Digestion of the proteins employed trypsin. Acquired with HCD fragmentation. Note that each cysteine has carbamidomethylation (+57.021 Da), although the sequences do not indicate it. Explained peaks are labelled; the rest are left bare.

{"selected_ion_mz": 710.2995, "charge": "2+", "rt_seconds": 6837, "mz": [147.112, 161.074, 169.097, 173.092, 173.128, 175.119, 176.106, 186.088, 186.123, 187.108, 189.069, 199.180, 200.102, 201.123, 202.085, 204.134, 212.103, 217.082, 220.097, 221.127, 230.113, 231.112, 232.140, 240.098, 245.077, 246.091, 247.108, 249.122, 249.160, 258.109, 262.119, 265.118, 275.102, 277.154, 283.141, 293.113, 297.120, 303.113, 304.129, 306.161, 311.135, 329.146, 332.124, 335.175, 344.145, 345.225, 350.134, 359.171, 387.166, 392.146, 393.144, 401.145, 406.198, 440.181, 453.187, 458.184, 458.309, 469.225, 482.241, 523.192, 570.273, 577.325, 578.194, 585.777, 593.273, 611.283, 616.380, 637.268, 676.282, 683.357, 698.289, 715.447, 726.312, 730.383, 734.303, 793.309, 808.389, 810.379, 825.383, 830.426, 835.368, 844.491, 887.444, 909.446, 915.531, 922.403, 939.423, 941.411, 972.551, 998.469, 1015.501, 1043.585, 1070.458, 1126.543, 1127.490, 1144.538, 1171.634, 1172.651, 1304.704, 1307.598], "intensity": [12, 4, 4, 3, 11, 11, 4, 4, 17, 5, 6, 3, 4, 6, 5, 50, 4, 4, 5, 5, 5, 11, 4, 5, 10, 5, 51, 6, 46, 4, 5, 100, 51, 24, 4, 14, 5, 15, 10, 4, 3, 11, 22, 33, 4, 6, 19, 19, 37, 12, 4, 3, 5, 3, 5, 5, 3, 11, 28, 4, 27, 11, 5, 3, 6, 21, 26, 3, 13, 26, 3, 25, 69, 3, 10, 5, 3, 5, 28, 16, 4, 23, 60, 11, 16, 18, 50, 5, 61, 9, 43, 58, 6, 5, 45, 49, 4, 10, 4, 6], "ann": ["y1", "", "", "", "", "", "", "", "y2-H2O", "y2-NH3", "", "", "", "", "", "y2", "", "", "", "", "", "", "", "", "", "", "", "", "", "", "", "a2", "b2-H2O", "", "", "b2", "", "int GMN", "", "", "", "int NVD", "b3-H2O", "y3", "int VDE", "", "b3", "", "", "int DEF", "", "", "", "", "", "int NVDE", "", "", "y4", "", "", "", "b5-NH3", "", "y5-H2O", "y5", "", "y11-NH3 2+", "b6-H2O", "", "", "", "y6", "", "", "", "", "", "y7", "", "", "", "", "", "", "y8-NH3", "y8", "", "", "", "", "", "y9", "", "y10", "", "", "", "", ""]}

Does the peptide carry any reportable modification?
None to report.

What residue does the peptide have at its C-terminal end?
Lysine, written K.

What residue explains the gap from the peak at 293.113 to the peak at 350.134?
A gap of 57.021 fits glycine (G), residue mass 57.021.

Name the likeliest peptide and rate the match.
EYGMNVDEFMGK (firm, 99%)
Looks chimeric with: FTQAGAEVSALLGR (2+, m/z 710.38): y1 175.119, y2 232.140, b2 249.122, y3 345.225, y4 458.309, y6 616.380, y7 715.447, y8 844.491, y10 972.551, y11 1043.585, y12 1171.634